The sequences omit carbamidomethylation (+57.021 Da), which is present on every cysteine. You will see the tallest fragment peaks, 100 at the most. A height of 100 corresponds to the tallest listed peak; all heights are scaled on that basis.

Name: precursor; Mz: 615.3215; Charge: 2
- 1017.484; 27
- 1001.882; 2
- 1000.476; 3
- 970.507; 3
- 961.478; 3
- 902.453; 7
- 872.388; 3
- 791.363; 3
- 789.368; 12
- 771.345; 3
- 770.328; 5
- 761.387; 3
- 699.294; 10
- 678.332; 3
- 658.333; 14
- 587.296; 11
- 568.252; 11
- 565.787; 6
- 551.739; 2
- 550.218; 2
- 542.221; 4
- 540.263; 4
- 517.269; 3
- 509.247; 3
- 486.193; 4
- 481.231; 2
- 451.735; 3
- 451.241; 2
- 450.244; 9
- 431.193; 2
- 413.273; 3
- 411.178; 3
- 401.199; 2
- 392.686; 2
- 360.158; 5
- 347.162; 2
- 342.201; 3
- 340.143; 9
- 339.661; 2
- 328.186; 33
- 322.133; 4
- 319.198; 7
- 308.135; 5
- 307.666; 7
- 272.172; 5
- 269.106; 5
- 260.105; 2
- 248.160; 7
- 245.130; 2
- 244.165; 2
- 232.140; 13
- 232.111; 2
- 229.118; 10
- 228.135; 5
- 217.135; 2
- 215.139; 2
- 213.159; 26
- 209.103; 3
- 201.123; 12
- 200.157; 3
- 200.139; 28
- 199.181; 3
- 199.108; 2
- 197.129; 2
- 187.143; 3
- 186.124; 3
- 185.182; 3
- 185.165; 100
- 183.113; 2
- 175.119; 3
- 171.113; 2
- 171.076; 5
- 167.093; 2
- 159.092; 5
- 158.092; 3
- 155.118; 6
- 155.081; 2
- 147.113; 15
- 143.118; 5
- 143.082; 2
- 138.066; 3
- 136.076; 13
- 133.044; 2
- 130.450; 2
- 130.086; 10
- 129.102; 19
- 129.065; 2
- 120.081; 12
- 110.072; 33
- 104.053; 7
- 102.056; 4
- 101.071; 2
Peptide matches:
1. VIDLMAHMATK | confident, 99%
Elemental formula: C53H92N14O15S2 | Intensity explained: 60% | Order not shown by the fragments: H7-M8
Fragment assignments:
mz,ion
104.053,imm. M
110.072,imm. H
129.102,y1-H2O
130.086,y1-NH3
147.113,y1
185.165,a2
201.123,ID-CO internal
209.103,AH internal
213.159,b2
217.135,LM-CO internal
229.118,ID internal
245.130,LM internal
248.160,y2
269.106,HM internal
319.198,y3
328.186,b3
340.143,MAH internal
342.201,IDL internal
360.158,DLM internal
411.178,AHMA internal
431.193,DLMA internal
451.735,y8++
509.247,y9++
565.787,y10++
587.296,y5
658.333,y6
789.368,y7
902.453,y8
1017.484,y9

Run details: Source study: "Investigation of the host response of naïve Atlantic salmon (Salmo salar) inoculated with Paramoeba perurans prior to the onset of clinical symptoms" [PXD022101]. Taxonomy: Salmo salar. The sample: material: blood serum. Digestion protease: trypsin. Run on Q Exactive, fragmented with HCD.